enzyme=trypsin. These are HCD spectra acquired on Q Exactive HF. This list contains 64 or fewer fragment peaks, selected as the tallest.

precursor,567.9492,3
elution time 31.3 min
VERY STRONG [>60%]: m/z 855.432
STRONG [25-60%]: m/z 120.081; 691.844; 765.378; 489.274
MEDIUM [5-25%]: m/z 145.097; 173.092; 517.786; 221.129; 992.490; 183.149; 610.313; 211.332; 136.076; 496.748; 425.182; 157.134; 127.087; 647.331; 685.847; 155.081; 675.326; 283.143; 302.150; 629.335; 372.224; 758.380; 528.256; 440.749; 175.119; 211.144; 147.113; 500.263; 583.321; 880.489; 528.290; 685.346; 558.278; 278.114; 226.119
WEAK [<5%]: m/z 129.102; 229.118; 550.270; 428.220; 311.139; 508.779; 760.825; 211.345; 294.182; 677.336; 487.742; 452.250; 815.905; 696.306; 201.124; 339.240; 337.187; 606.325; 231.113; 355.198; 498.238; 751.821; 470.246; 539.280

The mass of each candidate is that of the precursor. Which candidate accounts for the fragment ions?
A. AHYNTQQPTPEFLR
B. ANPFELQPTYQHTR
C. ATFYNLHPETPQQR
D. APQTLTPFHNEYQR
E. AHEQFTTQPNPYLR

Answer C: ATFYNLHPETPQQR.

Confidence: very strong
Assigned peaks:
- immonium F, 120.081
- immonium Y, 136.076
- a2, 145.097
- b2-H2O, 155.081
- b2, 173.092
- y1, 175.119
- int. PQ, 226.119
- int. YN, 278.114
- int. FY-CO, 283.143
- b3-H2O, 302.150
- int. FY, 311.139
- int. FYN, 425.182
- y7 2+, 428.220
- y8-H2O 2+, 487.742
- y8 2+, 496.748
- b9-H2O 2+, 528.256
- y4, 528.290
- y10 2+, 610.313
- y5, 629.335
- y11 2+, 691.844
- y6, 758.380
- y12 2+, 765.378
- y13 2+, 815.905
- y7, 855.432
- y8, 992.490